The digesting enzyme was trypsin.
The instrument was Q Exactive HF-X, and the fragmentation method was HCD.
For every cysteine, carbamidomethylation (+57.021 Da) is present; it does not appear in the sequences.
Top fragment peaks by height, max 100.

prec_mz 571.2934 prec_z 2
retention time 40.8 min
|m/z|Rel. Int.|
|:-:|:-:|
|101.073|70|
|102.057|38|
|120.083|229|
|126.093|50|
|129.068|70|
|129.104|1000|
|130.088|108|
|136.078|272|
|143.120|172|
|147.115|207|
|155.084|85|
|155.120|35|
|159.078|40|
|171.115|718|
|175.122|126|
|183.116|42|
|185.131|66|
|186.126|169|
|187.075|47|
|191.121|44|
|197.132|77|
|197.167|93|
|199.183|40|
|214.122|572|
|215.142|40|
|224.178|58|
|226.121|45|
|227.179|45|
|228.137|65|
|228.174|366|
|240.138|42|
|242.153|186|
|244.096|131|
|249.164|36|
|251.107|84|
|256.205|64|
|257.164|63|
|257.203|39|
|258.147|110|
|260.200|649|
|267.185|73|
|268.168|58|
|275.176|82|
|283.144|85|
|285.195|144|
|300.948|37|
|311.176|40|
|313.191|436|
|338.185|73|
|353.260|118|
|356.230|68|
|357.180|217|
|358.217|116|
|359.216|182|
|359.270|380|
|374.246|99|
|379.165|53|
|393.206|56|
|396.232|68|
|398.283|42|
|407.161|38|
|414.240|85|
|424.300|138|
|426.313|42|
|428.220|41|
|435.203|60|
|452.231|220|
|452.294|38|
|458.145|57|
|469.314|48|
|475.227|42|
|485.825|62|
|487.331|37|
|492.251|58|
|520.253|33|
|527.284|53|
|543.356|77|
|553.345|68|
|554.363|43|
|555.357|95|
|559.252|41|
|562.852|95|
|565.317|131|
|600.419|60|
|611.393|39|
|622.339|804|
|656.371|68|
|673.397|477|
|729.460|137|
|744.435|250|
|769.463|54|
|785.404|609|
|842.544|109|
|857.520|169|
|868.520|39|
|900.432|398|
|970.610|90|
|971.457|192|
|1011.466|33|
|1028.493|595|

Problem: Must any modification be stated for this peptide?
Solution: The answer is no.

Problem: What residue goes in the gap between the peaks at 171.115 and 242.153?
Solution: The two peaks differ by 71.038; this matches alanine (A), residue mass 71.037.

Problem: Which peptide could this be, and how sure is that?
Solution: {"LGADYGINYR": "firm"}

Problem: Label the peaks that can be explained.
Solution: 136.08 (immonium Y) | 143.12 (a2) | 171.12 (b2) | 175.12 (y1) | 242.15 (b3) | 244.10 (internal GAD) | 338.19 (y2) | 357.18 (b4) | 393.21 (y6 2+) | 407.16 (internal GADY) | 435.20 (y3-NH3) | 452.23 (y3) | 565.32 (y4) | 622.34 (y5) | 785.40 (y6) | 900.43 (y7) | 1011.47 (y9-NH3) | 1028.49 (y9)
Probably mixed in: GDKLELIVQK (2+, m/z 571.85): 147.12 (y1) | 275.18 (y2) | 374.25 (y3) | 414.24 (b4) | 487.33 (y4) | 600.42 (y5) | 656.37 (b6) | 729.46 (y6) | 842.54 (y7) | 868.52 (b8)